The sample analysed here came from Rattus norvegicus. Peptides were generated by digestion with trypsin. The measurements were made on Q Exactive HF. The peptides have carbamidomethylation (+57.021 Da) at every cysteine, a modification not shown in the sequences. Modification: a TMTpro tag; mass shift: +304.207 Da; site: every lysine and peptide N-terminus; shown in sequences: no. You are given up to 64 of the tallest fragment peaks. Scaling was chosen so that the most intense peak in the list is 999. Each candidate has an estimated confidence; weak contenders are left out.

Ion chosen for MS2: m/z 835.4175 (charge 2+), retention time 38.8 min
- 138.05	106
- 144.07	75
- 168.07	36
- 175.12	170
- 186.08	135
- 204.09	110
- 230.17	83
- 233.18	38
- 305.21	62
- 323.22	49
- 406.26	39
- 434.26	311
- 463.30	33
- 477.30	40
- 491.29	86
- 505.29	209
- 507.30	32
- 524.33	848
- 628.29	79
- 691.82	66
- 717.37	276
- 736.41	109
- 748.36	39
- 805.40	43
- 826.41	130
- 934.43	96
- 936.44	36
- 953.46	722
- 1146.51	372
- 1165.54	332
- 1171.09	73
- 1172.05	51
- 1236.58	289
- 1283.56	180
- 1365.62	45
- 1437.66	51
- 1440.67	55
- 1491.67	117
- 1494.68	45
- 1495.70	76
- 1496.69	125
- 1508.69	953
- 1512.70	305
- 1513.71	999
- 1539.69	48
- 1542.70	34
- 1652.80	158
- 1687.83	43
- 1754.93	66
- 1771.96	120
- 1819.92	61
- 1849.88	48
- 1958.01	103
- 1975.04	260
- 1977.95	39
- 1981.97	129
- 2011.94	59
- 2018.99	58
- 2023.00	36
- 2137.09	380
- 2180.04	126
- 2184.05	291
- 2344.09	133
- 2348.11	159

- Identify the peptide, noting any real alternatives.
  EAPDGCPDHVLR
Assignment confidence: 99%
Lower-ranked matches: none close

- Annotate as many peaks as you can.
  175.12 y1, 305.21 whole tag, 406.26 a1, 434.26 b1, 477.30 a2, 505.29 b2, 507.30 y4-NH3, 524.33 y4, 691.82 b10²⁺, 717.37 b4, 736.41 y6, 748.36 b11²⁺, 826.41 p-H2O²⁺, 934.43 b6, 936.44 y8-NH3, 953.46 y8, 1146.51 b8, 1165.54 y10, 1236.58 y11, 1283.56 b9

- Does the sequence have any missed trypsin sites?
  Zero.

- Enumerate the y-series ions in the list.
  y1, y4, y6, y8, y10 and y11.